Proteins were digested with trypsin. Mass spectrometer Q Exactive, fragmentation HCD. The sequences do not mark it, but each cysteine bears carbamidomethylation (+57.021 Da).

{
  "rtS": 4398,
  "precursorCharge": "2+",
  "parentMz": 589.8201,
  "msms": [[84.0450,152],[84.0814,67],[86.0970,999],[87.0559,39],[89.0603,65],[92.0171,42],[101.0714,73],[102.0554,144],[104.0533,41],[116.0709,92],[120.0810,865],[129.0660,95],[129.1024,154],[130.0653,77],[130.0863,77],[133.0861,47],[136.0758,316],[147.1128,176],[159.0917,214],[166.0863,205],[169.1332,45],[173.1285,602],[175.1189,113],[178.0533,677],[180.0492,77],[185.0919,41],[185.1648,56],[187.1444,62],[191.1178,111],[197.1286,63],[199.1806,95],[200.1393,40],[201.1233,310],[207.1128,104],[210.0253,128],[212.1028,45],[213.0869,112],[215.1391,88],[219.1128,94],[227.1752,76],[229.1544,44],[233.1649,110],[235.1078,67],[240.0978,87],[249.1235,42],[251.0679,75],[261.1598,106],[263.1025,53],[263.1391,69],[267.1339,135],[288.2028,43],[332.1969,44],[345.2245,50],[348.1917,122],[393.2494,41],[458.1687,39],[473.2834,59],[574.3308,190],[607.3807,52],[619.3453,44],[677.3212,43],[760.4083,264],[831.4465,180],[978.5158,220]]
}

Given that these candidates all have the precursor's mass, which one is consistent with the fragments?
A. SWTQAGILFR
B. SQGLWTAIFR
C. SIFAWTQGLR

C = SIFAWTQGLR. Count the b and y ions that match: 1 for A, 1 for B and 10 for C.

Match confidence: 0.99
Ion assignments: immonium Q-NH3 = 84.0450; immonium L/I = 86.0970; immonium Q = 101.0714; immonium F = 120.0810; immonium W = 159.0917; a2 = 173.1285; y1 = 175.1189; internal FA-CO = 191.1178; b2 = 201.1233; internal FA = 219.1128; internal IF-CO = 233.1649; internal IF = 261.1598; y2 = 288.2028; internal IFA = 332.1969; y3 = 345.2245; b3 = 348.1917; y4 = 473.2834; y5 = 574.3308; y6 = 760.4083; y7 = 831.4465; y8 = 978.5158